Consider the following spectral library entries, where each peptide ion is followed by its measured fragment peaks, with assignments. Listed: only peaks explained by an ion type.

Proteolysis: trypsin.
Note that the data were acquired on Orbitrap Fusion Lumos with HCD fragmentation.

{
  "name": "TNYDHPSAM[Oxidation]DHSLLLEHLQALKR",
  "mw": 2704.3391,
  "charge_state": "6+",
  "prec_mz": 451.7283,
  "masses": [175.118, 216.097, 225.097, 251.149, 253.092, 267.107, 289.182, 303.212, 364.740, 380.191, 416.155, 416.296, 433.269, 487.333, 488.785, 497.790, 554.332, 598.366, 610.874, 615.390, 631.009, 660.019, 667.416, 667.916, 692.369, 710.931, 711.435, 728.473, 865.531, 994.572],
  "heights": [294, 123, 217, 103, 509, 129, 184, 248, 233, 106, 136, 194, 699, 500, 243, 322, 390, 116, 392, 1000, 110, 179, 118, 139, 247, 208, 221, 715, 245, 151],
  "ann": ["y1", "b2", "int. HS", "int. HL", "int. DH", "int. EH", "y7(3+)", "y2", "y6(2+)", "int. LEH", "int. YDH", "y3", "y7(2+)", "y4", "y8-H2O(2+)", "y8(2+)", "y9(2+)", "y5-NH3", "y10(2+)", "y5", "y16(3+)", "y17(3+)", "y11(2+)", "y11(2+)+i", "y18(3+)", "y12(2+)", "y12(2+)+i", "y6", "y7", "y8"]
}
Estimated probability: 0.99